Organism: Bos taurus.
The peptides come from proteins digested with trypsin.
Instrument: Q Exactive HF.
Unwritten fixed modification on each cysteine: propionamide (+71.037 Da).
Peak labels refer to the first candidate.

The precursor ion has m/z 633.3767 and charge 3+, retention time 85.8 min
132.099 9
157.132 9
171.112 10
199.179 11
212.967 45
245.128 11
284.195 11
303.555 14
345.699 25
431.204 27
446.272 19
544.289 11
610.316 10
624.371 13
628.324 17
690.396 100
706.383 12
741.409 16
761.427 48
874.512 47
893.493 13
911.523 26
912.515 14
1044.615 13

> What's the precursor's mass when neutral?
1897.108 Da, i.e. (m/z − 1.00728) × 3.

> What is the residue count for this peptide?
17 residues.

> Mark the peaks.
446.272: y3 +WLK | 690.396: y5 +PF | 345.699: y5 2+ | 761.427: y6 +A | 874.512: y7 +I | 1044.615: y9 +GI | 171.112: b2 +IG | 284.195: b3 +L | 628.324: b6 +NET | 741.409: b7 +L | 610.316: b6-H2O | 893.493: b9-H2O | 245.128: PF internal | 431.204: PFW internal | 544.289: PFWL internal

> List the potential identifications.
IGLNETLLGIIAPFWLK, 99%

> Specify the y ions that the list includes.
y3, y5, y6, y7 and y9.

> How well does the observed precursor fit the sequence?
Computed m/z 633.3765, giving +0.3 ppm error.

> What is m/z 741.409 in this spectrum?
The peak at m/z 741.409 is b7: the first 7 residues (IGLNETL), charge 1+.

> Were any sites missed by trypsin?
No.